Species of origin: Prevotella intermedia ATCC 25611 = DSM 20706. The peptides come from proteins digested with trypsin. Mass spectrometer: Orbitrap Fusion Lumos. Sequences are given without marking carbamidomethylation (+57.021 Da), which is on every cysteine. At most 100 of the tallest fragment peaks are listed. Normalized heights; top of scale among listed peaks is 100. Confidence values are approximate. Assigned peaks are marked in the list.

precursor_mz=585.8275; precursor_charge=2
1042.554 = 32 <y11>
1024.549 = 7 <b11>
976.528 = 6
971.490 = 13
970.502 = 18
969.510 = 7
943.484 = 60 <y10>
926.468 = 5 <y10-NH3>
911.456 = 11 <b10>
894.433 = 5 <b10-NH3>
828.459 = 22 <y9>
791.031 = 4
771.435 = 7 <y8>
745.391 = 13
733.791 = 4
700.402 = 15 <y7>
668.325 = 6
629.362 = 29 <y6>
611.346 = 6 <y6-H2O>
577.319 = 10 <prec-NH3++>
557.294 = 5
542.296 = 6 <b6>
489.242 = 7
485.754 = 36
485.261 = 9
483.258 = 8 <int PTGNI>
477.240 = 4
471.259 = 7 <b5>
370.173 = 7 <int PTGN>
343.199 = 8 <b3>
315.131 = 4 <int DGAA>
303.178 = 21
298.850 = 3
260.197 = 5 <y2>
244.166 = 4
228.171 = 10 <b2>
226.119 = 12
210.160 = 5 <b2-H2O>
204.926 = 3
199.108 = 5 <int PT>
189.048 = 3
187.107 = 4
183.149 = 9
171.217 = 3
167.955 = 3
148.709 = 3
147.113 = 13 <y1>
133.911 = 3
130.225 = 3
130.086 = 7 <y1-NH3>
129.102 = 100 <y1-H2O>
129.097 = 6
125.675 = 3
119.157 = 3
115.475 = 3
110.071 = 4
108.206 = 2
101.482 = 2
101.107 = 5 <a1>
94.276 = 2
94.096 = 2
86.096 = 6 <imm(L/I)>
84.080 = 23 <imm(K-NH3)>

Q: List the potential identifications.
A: {"KVDGAAPTGNIK": "99%"}

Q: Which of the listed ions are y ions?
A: y1, y2, y6, y7, y8, y9, y10 and y11.

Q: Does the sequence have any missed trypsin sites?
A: The sequence shows 1: after K1.

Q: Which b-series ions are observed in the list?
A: b2, b3, b5, b6, b10 and b11.

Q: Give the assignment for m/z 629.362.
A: Peak m/z 629.362 -> y6: the last 6 residues (PTGNIK), charge 1+.